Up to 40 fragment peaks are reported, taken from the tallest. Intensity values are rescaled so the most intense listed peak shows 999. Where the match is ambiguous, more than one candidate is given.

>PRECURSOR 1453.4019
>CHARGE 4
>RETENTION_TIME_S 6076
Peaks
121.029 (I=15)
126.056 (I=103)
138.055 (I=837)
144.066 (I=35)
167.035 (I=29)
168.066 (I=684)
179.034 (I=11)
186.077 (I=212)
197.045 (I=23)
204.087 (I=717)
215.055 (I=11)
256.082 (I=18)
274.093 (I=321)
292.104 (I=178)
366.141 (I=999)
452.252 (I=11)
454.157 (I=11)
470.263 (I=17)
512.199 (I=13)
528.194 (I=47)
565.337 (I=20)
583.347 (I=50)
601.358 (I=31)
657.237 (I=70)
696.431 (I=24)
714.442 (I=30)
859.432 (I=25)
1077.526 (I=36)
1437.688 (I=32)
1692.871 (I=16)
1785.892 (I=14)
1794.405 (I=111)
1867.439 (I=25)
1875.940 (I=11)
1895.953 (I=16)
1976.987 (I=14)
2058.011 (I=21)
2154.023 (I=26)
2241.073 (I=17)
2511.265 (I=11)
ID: unassigned

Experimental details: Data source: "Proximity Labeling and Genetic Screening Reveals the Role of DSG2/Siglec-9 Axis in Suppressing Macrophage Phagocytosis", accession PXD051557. The sample material stems from Homo sapiens. The sample: strain: A375 melanoma cell line; material: cells; extract: streptavidin enrichment of biotinylated proteins. The digest was prepared with trypsin. Mass spectrometer Q Exactive, fragmentation HCD.